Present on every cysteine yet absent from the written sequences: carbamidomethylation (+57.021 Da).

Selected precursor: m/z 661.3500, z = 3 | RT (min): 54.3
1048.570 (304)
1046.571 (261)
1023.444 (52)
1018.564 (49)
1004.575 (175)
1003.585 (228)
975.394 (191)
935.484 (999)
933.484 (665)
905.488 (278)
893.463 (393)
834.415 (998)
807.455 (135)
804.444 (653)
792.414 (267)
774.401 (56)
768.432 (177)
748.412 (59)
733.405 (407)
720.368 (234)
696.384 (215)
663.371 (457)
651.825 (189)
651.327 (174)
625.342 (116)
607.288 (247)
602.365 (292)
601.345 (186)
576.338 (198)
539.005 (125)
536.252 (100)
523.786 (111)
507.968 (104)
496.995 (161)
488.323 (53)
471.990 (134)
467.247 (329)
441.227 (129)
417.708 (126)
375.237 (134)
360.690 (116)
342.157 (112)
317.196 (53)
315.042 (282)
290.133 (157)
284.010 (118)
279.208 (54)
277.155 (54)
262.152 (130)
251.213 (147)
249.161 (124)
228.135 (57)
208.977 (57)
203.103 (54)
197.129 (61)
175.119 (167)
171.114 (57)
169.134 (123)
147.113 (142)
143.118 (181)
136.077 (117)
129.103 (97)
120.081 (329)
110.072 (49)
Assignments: 136.077 Y immonium | 175.119 y1 | 228.135 internal LN | 262.152 y2 | 360.690 b6++ | 375.237 y3 | 417.708 b7++ | 467.247 b8++ | 488.323 y4 | 523.786 b9++ | 536.252 b4 | 602.365 y5 | 607.288 b5 | 720.368 b6 | 733.405 y6 | 804.444 y7 | 834.415 b7 | 905.488 a8 | 933.484 b8 | 935.484 y8 | 1046.571 b9 | 1048.570 y9
Hits:
#1 RTYDALNVLMAMNIISR as its M+1 isotope 90%
PTMs: none
Calculated mass: 1980.0285 Da
Intensity explained: 52%
Bonds covered: 13 of 16
Protein: Transcription factor Dp family member 3 (TFDP3, Q5H9I0)
Species: Homo sapiens

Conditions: The origin of the sample is Homo sapiens. Protease for the digest: trypsin. Fragmentation = HCD.